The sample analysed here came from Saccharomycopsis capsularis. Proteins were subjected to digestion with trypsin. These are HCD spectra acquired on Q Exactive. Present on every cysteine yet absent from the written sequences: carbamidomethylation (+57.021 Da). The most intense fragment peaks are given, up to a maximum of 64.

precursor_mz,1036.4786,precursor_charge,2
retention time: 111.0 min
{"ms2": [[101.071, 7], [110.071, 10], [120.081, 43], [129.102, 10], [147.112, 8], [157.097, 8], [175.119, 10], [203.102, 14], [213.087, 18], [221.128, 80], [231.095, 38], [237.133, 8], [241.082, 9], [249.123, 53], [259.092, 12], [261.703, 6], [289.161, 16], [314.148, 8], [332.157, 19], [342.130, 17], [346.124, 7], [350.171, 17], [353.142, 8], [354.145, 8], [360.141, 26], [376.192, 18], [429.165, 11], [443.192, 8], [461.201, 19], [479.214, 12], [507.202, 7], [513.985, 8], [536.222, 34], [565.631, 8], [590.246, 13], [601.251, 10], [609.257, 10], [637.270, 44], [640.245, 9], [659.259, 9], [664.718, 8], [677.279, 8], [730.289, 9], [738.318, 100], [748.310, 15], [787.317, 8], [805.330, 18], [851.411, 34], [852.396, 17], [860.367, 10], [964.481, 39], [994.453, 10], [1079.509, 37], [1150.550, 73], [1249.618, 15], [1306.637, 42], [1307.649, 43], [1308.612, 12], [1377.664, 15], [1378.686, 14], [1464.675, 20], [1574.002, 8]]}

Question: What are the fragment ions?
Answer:
imm. F: 120.081
GV-CO internal: 129.102
GV internal: 157.097
y1: 175.119
TT internal: 203.102
TE-H2O internal: 213.087
a2: 221.128
TE internal: 231.095
EE-H2O internal: 241.082
b2: 249.123
EE internal: 259.092
y3: 289.161
b3-H2O: 332.157
TEE-H2O internal: 342.130
EES internal: 346.124
b3: 350.171
TEE internal: 360.141
y4: 376.192
b4-H2O: 461.201
b4: 479.214
y5: 536.222
b5-H2O: 590.246
y6: 637.270
b6-H2O: 677.279
y7: 738.318
b7-H2O: 748.310
b8-H2O: 805.330
y8: 851.411
y9: 964.481
y10: 1079.509
y11: 1150.550
y12: 1249.618
y13: 1306.637
y13 M+1: 1307.649
y14: 1377.664

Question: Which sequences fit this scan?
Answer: TFTEESAGVADLITTCSGGR - very strong

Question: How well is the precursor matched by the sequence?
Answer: Theoretical m/z = 1036.4837, thus error = -4.9 ppm.

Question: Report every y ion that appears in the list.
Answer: y1, y3, y4, y5, y6, y7, y8, y9, y10, y11, y12, y13 and y14.